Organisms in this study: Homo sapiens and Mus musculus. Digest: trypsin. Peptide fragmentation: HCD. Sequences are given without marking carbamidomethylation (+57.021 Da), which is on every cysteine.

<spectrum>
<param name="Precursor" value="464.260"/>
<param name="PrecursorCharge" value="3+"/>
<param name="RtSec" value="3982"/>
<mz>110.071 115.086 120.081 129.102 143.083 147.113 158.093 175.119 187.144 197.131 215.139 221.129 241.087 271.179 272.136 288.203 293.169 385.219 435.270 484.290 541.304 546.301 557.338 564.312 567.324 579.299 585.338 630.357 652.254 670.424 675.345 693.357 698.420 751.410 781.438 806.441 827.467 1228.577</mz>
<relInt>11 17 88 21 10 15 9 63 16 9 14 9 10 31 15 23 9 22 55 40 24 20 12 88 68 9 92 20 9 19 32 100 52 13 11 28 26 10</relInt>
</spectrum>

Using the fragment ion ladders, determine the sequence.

A neutral mass of 1389.758 Da follows from the precursor at m/z 464.260 with charge 3+.

The y-ion series, read from the C-terminus, with a start of 19.018 (water plus a proton):
y1 175.119: +156.101 = R
y2 288.203: +113.084 = L/I
y3 435.270: +147.067 = F
y4 564.312: +129.042 = E
y5 693.357: +129.045 = E
y6 806.441: +113.084 = L/I
MH+ minus the last y ion: 584.32 = a gap, not read here

The b series goes from the N-terminus, and its starting value is a proton (1.007):
b2 272.136: +271.129 = a mass that would fit D + R
b3 385.219: +113.083 = L/I
b4 484.290: +99.071 = V
b5 585.338: +101.048 = T
b6 698.420: +113.082 = L/I
b7 827.467: +129.047 = E

The steps fix {271.129}LVTLEEFLR, where a mass stands for residues that they leave open. L stands for leucine or isoleucine, which have the same mass.

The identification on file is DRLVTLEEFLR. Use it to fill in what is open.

The gap of 271.129 is DR, calculated 271.128.
The peptide's calculated mass is 1389.762 Da.

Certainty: 0.99
Labelled peaks: 120.081 is imm. F, 158.093 is y1-NH3, 175.119 is y1, 187.144 is TL-CO internal, 197.131 is TL-H2O internal, 215.139 is TL internal, 271.179 is y2-NH3, 272.136 is b2, 288.203 is y2, 293.169 is b5++, 385.219 is b3, 435.270 is y3, 484.290 is b4, 546.301 is y4-H2O, 557.338 is a5, 564.312 is y4, 567.324 is b5-H2O, 585.338 is b5, 670.424 is a6, 675.345 is y5-H2O, 693.357 is y5, 698.420 is b6, 806.441 is y6, 827.467 is b7